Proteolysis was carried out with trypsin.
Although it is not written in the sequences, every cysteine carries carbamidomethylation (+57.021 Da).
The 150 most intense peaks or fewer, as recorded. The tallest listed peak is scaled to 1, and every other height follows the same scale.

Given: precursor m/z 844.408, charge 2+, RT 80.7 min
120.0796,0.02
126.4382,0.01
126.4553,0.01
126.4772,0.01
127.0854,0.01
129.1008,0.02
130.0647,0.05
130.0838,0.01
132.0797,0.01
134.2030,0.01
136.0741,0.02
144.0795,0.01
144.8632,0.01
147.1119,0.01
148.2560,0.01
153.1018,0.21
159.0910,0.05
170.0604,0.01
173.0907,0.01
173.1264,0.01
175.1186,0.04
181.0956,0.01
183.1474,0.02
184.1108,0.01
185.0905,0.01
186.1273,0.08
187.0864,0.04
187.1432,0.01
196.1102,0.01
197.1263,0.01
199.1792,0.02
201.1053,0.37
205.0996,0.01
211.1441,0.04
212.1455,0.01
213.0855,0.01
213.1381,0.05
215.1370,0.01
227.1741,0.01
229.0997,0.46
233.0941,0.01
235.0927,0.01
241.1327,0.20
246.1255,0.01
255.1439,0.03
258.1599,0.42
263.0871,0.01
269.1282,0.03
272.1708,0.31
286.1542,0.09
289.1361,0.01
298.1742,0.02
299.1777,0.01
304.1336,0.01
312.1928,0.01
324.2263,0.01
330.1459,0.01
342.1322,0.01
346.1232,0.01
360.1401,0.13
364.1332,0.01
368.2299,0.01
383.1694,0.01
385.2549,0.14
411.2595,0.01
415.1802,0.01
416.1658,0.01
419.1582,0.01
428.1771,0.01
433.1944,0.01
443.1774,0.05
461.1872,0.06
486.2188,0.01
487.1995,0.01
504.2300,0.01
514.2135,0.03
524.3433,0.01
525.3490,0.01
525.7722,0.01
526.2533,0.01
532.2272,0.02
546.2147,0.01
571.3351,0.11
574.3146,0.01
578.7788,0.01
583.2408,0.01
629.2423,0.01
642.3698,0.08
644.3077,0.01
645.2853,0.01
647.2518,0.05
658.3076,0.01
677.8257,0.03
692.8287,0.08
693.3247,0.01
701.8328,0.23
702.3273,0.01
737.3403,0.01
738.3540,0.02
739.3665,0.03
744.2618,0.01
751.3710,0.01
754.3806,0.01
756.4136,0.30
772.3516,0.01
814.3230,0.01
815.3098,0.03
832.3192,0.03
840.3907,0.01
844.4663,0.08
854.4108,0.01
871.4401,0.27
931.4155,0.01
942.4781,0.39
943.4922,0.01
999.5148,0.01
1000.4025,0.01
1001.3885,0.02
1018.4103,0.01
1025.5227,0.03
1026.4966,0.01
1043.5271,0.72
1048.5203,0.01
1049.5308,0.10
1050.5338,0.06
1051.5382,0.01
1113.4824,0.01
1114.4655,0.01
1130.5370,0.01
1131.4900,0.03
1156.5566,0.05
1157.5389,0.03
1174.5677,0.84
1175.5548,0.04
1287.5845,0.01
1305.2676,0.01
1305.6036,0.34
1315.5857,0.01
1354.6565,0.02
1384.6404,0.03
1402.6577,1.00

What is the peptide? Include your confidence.
WVPMMTADNAWLPR - 0.99

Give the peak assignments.
mz,ion
175.12,y1
272.17,y2
385.25,y3
571.34,y4
642.37,y5
756.41,y6
871.44,y7
942.48,y8
1043.53,y9
1174.57,y10
1305.60,y11
1402.66,y12
701.83,y12^2+
751.37,y13^2+
286.15,b2
645.29,b5
255.14,y2-17
368.23,y3-17
854.41,y7-17
1025.52,y9-18
1026.50,y9-17
1156.56,y10-18
1157.54,y10-17
578.78,y10-18^2+
1287.58,y11-18
1384.64,y12-18
692.83,y12-18^2+
258.16,a2
173.09,internal TA
183.15,internal LP-28
197.13,internal VP
201.11,internal PM-28
205.10,internal MT-28
211.14,internal LP
229.10,internal PM
233.09,internal MT
235.09,internal MM-28
263.09,internal MM
304.13,internal MTA
346.12,internal MMT-18
360.14,internal PMM
364.13,internal MMT
419.16,internal MTAD
461.19,internal PMMT
532.23,internal PMMTA
647.25,internal PMMTAD
159.09,immonium W
212.15,internal LP iso1
693.32,y12-18^2+ iso1

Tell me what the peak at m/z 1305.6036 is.
mz=1305.6036; ion=y11; description=the last 11 residues (MMTADNAWLPR), charge 1+

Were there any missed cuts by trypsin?
No missed cleavages.

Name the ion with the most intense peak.
m/z 1402.6577 is identified as y12, representing the last 12 residues (PMMTADNAWLPR), charge 1+.